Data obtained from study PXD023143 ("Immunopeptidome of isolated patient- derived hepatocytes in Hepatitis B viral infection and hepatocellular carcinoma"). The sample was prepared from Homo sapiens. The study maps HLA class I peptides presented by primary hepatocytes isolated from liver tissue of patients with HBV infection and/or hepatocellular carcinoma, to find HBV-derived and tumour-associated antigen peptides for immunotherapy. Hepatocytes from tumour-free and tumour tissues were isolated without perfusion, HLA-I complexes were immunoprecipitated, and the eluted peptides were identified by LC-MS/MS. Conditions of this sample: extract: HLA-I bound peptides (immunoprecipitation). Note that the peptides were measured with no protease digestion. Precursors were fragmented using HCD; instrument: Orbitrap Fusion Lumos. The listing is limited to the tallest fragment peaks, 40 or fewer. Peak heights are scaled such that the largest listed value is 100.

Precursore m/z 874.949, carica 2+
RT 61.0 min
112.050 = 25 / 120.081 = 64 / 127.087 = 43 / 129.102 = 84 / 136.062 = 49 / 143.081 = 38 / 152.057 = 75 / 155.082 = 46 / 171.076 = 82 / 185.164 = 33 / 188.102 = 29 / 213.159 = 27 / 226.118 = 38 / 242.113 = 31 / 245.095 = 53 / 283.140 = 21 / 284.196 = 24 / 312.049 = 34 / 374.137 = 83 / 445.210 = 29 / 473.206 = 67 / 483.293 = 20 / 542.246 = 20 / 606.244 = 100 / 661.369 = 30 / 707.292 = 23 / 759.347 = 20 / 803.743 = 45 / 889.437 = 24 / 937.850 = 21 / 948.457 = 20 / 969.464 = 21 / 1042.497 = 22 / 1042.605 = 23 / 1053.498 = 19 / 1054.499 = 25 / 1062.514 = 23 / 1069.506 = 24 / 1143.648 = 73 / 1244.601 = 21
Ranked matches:
* VLAAQKFGQVTPM(+15.99)EVD, highly likely, 90%
Calculated mass: 1747.8815 Da; Intensity explained: 38%; Protein: Electrogenic aspartate/glutamate antiporter SLC25A13, mitochondrial (SLC25A13, Q9UJS0); Organism: Homo sapiens; Residues the ladder does not order: V1-L2, A4-Q5, K6-V10, P12-D16
Annotated peaks: 606.244 [y5]; 707.292 [y6 +T]; 213.159 [b2 +VL]; 284.196 [b3 +A]; 483.293 [b5 +AQ]; 1042.605 [b10]; 1143.648 [b11 +T]; 542.246 [y5-CH4SO]; 185.164 [a2]; 374.137 [internal PM(+15.99)E]; 445.210 [internal VTPM(+15.99)]; 473.206 [internal PM(+15.99)EV]; 120.081 [immonium F]